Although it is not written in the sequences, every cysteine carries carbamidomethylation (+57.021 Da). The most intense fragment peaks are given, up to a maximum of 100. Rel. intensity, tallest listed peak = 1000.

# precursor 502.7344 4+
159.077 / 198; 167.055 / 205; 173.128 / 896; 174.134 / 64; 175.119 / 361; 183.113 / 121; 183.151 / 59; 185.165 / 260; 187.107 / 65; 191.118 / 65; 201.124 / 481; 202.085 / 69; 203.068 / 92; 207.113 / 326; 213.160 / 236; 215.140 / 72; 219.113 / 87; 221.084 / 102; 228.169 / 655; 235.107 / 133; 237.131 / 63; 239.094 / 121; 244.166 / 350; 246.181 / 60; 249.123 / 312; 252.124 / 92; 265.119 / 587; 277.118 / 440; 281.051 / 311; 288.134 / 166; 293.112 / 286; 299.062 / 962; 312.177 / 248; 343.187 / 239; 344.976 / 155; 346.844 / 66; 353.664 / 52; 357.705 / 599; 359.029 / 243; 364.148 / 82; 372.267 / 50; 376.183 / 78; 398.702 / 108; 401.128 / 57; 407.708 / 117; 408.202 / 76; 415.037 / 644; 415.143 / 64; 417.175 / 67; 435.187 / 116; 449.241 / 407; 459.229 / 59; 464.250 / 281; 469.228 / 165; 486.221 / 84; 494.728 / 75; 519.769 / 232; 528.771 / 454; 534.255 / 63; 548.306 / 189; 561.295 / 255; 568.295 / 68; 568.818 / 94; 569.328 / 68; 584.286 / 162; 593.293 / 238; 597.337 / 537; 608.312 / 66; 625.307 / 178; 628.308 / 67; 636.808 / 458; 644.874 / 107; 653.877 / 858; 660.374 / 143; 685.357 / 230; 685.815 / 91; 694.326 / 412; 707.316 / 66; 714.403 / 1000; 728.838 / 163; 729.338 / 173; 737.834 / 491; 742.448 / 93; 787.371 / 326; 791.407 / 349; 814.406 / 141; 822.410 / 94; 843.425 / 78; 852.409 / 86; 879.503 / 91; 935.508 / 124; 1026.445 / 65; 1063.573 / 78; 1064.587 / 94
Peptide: ASFEVSDSEELEHVHHR [confident]
Calculated mass: 2006.9082 Da
Mass error: +0.1 ppm
Share of listed intensity explained: 30%
Bonds covered: 14 of 16
From protein: ATP-dependent 6-phosphofructokinase (PFKP, A0A5F5PZA2)
Residues: 827-843
Species: Equus caballus
Observed mass: 2006.908 Da
Residues the ladder does not order: A1-S2, F3-E4
Assignments:
737.834  y12²⁺
636.808  y10²⁺
528.771  y8²⁺
694.326  y11²⁺
449.241  y3
175.119  y1
787.371  y13²⁺
464.250  y7²⁺
312.177  y2
343.187  y5²⁺
593.293  y9²⁺
519.769  y8-H2O²⁺
685.357  y5
159.077  b2
548.306  y4
729.338  y12-H2O²⁺ 13C
288.134  b3-H2O
728.838  y12-H2O²⁺
584.286  y9-H2O²⁺
814.406  y6
407.708  y6²⁺
435.187  b4
398.702  y6-H2O²⁺
685.815  y11-NH3²⁺
364.148  internal SFE
417.175  b4-H2O
534.255  b5

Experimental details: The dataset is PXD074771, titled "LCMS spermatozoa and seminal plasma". The sample was obtained from Equus caballus. Sample details: material: spermatozoa (semen pellet). Protease: trypsin. The instrument in this experiment was Q Exactive HF; ions were fragmented by HCD.